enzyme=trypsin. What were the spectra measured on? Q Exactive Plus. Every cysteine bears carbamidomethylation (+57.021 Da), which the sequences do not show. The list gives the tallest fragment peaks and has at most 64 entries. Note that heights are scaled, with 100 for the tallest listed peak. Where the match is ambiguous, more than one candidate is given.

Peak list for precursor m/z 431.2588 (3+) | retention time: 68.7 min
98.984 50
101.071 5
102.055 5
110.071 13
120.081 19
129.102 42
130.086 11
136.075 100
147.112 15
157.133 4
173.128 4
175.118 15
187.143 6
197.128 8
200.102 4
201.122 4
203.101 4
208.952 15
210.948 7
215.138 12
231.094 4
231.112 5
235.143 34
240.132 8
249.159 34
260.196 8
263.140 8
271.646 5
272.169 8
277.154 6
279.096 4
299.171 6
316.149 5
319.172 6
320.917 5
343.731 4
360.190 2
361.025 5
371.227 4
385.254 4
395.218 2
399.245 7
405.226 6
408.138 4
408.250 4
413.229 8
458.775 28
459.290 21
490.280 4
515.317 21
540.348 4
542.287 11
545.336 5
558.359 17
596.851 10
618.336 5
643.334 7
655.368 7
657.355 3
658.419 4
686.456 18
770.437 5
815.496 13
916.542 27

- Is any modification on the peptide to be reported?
  No, nothing to report.

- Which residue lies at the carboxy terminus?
  Lysine (K)

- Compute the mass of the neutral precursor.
  1290.755 Da, calculated as (m/z − 1.00728) × 3.

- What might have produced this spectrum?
  VYITEKVAQIK 99%

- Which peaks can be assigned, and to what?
  immonium Q at 101.071; immonium E at 102.055; y1-H2O+ at 129.102; y1-NH3+ at 130.086; immonium Y at 136.075; y1+ at 147.112; int. IT-CO at 187.143; int. IT-H2O at 197.128; int. AQ at 200.102; int. IT at 215.138; a2+ at 235.143; int. YI-CO at 249.159; y2+ at 260.196; b2+ at 263.140; int. YI at 277.154; int. VAQ at 299.171; y6++ at 343.731; y3-NH3+ at 371.227; y7-H2O++ at 399.245; y7++ at 408.250; y8++ at 458.775; y4+ at 459.290; y9++ at 515.317; y5+ at 558.359; y10++ at 596.851; y6+ at 686.456; y7+ at 815.496; y8+ at 916.542

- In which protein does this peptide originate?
  Scinderin (Scin, Q60604), residues 359 to 369.

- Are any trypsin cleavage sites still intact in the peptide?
  1, after K6.

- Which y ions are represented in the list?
  y1, y2, y4, y5, y6, y7, y8, y9 and y10.

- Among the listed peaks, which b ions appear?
  b2.